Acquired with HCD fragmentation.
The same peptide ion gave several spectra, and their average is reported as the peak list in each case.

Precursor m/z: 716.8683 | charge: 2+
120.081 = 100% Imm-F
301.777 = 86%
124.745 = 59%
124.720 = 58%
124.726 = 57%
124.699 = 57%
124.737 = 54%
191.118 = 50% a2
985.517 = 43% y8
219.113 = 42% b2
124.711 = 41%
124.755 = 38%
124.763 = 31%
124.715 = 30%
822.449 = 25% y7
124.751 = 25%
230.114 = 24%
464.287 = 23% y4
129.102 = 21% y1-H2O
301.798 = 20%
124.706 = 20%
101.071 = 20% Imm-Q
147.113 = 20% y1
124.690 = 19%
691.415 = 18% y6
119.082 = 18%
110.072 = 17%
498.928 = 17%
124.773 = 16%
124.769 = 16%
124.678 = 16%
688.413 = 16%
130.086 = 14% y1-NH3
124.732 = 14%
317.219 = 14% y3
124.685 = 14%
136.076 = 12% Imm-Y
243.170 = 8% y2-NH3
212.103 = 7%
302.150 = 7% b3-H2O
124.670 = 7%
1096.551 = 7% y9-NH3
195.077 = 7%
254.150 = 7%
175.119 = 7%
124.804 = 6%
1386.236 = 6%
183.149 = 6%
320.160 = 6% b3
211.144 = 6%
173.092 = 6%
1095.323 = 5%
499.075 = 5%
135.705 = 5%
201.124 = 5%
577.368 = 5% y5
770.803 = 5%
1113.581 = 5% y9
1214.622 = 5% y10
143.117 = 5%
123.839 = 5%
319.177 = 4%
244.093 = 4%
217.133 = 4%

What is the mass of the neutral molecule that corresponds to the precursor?
Result 1431.722 Da; calc: (m/z − 1.00728) × 2.

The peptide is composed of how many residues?
Length: 12 residues.

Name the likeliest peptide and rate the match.
FATQYMNLFGIK
Assignment confidence: near certain

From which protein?
Sodium-potassium/proton antiporter ChaA (chaA, P31801), residues 130 to 141.

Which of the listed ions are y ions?
y1, y3, y4, y5, y6, y7, y8, y9 and y10.

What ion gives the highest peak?
You are looking at Imm-F at m/z 120.081, which corresponds to the immonium ion of phenylalanine.

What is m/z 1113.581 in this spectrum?
Peak at m/z 1113.581, assigned y9: the last 9 residues (QYMNLFGIK), charge 1+.